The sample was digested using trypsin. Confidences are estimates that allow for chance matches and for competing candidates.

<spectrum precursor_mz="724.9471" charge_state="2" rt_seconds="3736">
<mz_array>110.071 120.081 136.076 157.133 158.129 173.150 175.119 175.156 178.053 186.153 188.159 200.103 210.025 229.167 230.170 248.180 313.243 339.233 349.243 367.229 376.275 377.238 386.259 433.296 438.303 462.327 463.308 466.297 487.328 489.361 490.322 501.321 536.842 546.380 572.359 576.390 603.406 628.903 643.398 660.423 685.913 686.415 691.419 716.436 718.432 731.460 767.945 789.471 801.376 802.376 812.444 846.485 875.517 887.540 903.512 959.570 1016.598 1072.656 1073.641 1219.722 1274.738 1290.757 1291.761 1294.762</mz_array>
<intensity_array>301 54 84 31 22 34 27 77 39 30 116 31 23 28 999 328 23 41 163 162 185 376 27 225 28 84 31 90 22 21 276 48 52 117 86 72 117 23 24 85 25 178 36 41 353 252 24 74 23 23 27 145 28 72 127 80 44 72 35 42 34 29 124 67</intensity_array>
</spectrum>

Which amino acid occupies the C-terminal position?
K = lysine.

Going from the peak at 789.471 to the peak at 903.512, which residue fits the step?
The two peaks differ by 114.041; this matches asparagine (N), residue mass 114.043.

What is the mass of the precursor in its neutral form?
1447.880 Da, from (m/z − 1.00728) × 2.

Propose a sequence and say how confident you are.
[+229.1629]-FLLDANLGK[+229.1629]
Confidence in the match: 99%
Other possibilities: none found

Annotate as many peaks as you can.
230.170	tag ion
377.238	b1+
718.432	b4+
490.322	b2+
731.460	y5+
433.296	y2+
376.275	y1+
349.243	a1+
846.485	y6+
903.512	b6+
546.380	y3+
603.406	b3+
660.423	y4+
462.327	a2+
959.570	y7+
789.471	b5+
1072.656	y8+
120.081	Imm-F
1016.598	b7+
716.436	parent-NH3++
875.517	a6+
643.398	y4-NH3+

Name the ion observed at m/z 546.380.
m/z 546.380: y3+, the last 3 residues (LGK), charge 1+.

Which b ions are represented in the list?
b1, b2, b3, b4, b5, b6 and b7.

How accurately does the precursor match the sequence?
Theoretical m/z 724.9475; mass error -0.6 ppm.

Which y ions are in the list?
y1, y2, y3, y4, y5, y6, y7 and y8.